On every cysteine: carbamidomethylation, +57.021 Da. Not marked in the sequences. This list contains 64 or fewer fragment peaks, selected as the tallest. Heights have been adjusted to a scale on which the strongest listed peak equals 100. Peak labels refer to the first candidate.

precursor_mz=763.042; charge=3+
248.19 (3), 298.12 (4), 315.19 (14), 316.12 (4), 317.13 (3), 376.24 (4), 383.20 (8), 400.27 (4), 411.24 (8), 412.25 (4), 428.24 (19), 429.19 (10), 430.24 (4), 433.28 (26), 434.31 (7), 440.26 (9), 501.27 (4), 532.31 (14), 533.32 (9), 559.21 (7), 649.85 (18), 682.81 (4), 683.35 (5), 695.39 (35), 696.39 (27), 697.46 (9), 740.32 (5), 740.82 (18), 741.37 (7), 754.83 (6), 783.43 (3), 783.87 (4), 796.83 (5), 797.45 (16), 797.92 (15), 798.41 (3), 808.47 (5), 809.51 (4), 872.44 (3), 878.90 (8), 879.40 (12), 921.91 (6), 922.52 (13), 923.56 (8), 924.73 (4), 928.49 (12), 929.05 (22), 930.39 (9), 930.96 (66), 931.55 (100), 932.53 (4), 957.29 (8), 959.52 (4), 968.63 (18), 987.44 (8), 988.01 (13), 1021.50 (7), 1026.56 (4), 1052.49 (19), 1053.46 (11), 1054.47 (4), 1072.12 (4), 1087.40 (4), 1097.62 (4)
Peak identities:
  248.19 y2
  376.24 y3
  433.28 y4
  532.31 y5
  695.39 y6
  808.47 y7
  1052.49 y9
  797.92 y13 2+
  930.96 y16 2+
  987.44 y17 2+
  315.19 b3
  428.24 b4
  959.52 b9
  682.81 b12 2+
  740.82 b13 2+
  796.83 b14 2+
  298.12 b3-NH3
  411.24 b4-NH3
  400.27 a4
  931.55 a9
  434.31 y4 iso1
  1053.46 y9 iso1
Proposed sequence: ANELPPAHELYEDIYVGQTK - 0.99
Formula: C103H155N25O34
Calculated mass: 2286.1168 Da
Matched intensity: 54%
Cleavages seen: 12 of 19
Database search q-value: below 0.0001
Protein match: pyruvate dehydrogenase (acetyl-transferring) (AB1Y20_023430, A0AB34JG81)
Location: 374-393
Observed mass: 2286.104 Da

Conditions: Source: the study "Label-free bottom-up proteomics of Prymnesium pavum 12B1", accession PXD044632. The sample derives from Prymnesium parvum. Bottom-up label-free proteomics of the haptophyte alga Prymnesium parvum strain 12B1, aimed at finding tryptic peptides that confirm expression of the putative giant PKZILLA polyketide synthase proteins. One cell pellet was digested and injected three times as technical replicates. Sample details: strain: 12B1; material: lyophilized cell pellet; extract: tryptic peptides (urea/SDS lysate). Digestion protease: trypsin. Data were collected with CID fragmentation on Orbitrap Fusion. Low-resolution MS/MS; allow 0.5 m/z on fragment masses.